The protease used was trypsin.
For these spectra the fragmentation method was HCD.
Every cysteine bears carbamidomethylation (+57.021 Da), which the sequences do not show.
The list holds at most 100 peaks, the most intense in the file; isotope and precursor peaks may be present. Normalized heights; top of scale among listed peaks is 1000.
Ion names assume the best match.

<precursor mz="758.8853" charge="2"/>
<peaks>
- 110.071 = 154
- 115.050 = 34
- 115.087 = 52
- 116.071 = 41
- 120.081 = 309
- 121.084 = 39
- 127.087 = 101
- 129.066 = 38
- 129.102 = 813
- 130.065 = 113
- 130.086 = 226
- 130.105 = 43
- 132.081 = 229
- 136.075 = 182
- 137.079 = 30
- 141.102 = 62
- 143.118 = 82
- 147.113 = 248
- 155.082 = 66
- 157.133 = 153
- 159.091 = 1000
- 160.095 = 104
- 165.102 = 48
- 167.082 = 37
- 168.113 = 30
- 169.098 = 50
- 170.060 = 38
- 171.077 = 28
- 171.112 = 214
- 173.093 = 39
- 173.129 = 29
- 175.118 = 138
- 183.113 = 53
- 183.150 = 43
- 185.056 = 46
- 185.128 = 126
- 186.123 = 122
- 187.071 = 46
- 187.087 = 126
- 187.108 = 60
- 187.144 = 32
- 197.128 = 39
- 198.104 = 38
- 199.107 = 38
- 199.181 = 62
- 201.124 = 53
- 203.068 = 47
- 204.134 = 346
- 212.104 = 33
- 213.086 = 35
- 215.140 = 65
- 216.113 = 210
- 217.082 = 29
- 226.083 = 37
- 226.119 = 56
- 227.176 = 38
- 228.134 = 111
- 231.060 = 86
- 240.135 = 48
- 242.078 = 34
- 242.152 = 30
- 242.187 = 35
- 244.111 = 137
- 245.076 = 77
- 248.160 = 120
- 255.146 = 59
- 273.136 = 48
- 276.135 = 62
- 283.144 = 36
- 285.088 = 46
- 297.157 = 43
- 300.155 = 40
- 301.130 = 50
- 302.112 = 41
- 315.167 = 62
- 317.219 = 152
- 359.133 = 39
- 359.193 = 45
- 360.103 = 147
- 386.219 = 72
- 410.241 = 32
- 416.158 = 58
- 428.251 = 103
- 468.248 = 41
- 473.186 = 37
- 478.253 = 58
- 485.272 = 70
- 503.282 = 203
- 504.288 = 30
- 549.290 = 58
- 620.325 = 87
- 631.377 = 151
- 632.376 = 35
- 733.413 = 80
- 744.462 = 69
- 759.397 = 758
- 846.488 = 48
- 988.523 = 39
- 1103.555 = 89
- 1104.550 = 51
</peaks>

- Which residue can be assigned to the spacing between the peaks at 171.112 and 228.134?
  The observed gap, 57.022, agrees with the residue mass of glycine (G), 57.021.

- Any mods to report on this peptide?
  No modification to report.

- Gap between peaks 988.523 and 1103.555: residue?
  The two peaks differ by 115.032; this matches aspartate (D), residue mass 115.027.

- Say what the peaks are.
  129.10	y1-H2O
130.09	y1-NH3
130.11	y1-H2O isotope
143.12	a2
147.11	y1
159.09	imm W
160.10	imm W isotope
171.11	b2
186.12	y2-H2O
187.11	y2-NH3
204.13	y2
228.13	b3
297.16	KGE-H2O internal
300.16	GEL internal
301.13	GGW internal
315.17	KGE internal
317.22	y3
359.13	GWD internal
360.10	DDE internal
416.16	GGWD internal
428.25	y4-H2O
473.19	DDEI internal
485.27	y5-H2O
503.28	y5
504.29	y5 isotope
631.38	y6
632.38	y6 isotope
744.46	y7
988.52	y9
1103.56	y10
1104.55	y10 isotope

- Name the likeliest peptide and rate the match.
  LGGWDDEIKGELGK 0.99